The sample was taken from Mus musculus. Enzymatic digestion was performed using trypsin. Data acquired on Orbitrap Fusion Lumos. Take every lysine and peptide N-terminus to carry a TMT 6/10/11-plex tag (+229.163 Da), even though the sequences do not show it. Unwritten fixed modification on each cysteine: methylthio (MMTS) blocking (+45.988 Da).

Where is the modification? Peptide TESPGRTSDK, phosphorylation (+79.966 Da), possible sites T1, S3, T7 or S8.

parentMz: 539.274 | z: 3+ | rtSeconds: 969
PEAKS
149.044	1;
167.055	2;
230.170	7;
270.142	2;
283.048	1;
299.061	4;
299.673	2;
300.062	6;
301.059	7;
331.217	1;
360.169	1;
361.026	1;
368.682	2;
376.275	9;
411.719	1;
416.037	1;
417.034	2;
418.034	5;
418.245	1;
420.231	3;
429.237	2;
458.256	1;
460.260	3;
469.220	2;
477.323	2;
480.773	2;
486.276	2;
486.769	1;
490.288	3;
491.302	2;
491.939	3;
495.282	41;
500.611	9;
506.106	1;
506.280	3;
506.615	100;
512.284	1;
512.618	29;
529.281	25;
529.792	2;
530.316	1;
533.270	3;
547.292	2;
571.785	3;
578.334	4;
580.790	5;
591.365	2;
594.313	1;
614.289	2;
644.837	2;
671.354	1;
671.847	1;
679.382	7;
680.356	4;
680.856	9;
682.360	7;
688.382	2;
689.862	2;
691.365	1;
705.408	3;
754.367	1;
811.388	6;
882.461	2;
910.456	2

With the modification on S3 there is a fit to b(1) at 331.217 and b(2) at 460.260; with it on T1 there is not. Placement on S3 fits b(6)^2 at 469.220, y(7)^2 at 495.282 and y(4) at 679.382; placement on T7 does not. Fits S3, not S8: y(7)^2 at 495.282, y(3) at 578.334 and y(4) at 679.382. The modified residue is S3: TES(+79.97)PGRTSDK.

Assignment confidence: 0.99
Fragment annotation: 230.170: cleaved tag, 331.217: b(1), 376.275: y(1), 418.245: y(5)^2, 420.231: b(6)-H3PO4^2, 460.260: b(2), 469.220: b(6)^2, 486.276: y(7)-H2O^2, 486.769: y(7)-NH3^2, 491.302: y(2), 495.282: y(7)^2, 506.615: p-H3PO4^3, 529.281: b(3)-H3PO4, 529.792: y(8)-H3PO4^2, 533.270: p-H2O^3, 571.785: b(9)-H3PO4^2, 578.334: y(3), 594.313: y(9)-H3PO4^2, 614.289: internal PGRTSD, 679.382: y(4)